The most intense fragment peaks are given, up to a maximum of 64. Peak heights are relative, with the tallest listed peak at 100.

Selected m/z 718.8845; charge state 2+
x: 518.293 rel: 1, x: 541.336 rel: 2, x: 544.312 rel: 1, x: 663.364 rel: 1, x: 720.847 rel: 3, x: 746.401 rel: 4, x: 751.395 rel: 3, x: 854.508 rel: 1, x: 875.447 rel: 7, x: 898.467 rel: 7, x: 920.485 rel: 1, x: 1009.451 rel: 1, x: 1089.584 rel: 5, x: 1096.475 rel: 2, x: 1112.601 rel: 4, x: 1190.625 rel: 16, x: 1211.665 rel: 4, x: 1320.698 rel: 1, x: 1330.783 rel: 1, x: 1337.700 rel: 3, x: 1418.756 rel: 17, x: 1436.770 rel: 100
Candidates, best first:
1) VFTK[+86.0368]EDLTEIR | 0.90
Chemical formula: C64H105N15O22 | Calculated mass: 1435.7559 Da | Mass error: -1.0 ppm | Protein: Large ribosomal subunit protein uL10 (Rplp0, P14869) | Position in protein: 89-99 | Species: Mus musculus | Measured neutral mass: 1435.754 Da | Termini: one end was not made by the enzyme
Annotation:
- 518.29: y4
- 746.40: y6
- 875.45: y7
- 1089.58: y8
- 1190.63: y9
- 1337.70: y10
- 544.31: b4-18
- 1436.77: precursor

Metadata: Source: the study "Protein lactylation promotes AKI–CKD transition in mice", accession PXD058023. The sample was taken from Mus musculus. The sample: material: kidney. Digestion of the proteins employed trypsin. Analysis was carried out on timsTOF Pro. The software merged each recognised isotope cluster into one peak at charge 1.